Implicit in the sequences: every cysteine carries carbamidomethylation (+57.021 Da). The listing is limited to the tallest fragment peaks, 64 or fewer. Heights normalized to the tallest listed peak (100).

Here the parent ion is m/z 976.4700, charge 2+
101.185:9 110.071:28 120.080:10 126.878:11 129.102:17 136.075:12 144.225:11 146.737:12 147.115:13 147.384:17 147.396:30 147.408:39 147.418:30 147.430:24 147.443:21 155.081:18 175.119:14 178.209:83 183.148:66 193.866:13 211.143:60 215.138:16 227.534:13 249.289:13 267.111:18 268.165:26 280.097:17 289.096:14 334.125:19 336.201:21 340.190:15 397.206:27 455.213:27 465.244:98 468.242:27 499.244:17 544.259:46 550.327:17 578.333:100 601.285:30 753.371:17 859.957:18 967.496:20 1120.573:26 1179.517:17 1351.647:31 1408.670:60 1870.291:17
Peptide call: VVHELPACTLCAGPLEDA
ID confidence: 0.90
Modifications: only the fixed ones
Chemical formula: C83H134N22O28S2
Calculated monoisotopic mass: 1950.9179 Da
Precursor error: +3.8 ppm
Neutral mass: 1950.925 Da
Order not fixed by the main ion series: V1-H3, P6-L10, C11-A12, E16-A18
Assignments: b5+ at 578.333, b4+ at 465.244, b13+ at 1408.670, y5+ at 544.259, b12+ at 1351.647, y6+ at 601.285, Imm-H at 110.071, internal PLED at 455.213, internal GPLE at 397.206, b10+ at 1120.573, internal GPL at 268.165, b3+ at 336.201, y3+ at 334.125, a5+ at 550.327, b14++ at 753.371, internal ELP at 340.190, internal CAG at 289.096

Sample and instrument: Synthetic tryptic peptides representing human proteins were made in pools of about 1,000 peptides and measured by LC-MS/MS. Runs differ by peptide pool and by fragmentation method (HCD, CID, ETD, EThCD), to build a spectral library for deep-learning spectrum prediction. Conditions of this sample: run type: standard; material: synthetic tryptic peptide pool. The mass spectrometer used was Orbitrap Fusion ETD, with HCD as the fragmentation method. The sample consists of synthetic peptides.